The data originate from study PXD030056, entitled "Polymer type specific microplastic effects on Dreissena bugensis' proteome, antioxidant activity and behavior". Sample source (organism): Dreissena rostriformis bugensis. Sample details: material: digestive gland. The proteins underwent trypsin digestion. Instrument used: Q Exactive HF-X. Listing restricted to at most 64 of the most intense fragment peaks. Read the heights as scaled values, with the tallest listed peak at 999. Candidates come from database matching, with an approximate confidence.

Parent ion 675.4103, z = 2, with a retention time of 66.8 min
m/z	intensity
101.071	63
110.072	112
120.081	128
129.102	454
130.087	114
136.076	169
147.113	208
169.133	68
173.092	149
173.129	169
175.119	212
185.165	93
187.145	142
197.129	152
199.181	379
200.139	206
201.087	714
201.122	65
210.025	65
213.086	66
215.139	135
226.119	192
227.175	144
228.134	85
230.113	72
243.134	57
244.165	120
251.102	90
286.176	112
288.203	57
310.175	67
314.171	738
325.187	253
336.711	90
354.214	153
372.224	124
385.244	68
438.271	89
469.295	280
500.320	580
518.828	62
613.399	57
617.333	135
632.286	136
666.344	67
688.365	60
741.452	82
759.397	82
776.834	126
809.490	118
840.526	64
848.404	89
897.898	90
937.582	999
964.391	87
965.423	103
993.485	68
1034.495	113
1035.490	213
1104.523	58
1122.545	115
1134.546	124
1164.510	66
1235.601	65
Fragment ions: 147.113 -> y1, 500.320 -> y4, 613.399 -> y5, 840.526 -> y7, 937.582 -> y8, 469.295 -> y8²⁺, 518.828 -> y9²⁺, 201.087 -> b2, 314.171 -> b3, 129.102 -> y1-H2O, 130.087 -> y1-NH3, 173.092 -> a2, 286.176 -> a3, 325.187 -> int PVQ, 354.214 -> int PQK, 438.271 -> int PVQI, 101.071 -> imm. Q
Potential peptides: {"AEIVPVQIPQKK": 0.99}
Modifications: none
Chemical formula: C62H108N16O17
Precursor error: -1.3 ppm
Bond coverage: 7 of 11
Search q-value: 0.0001
Neutral mass: 1348.806 Da
Order not fixed by the main ion series: A1-E2, V6-Q7, P9-K11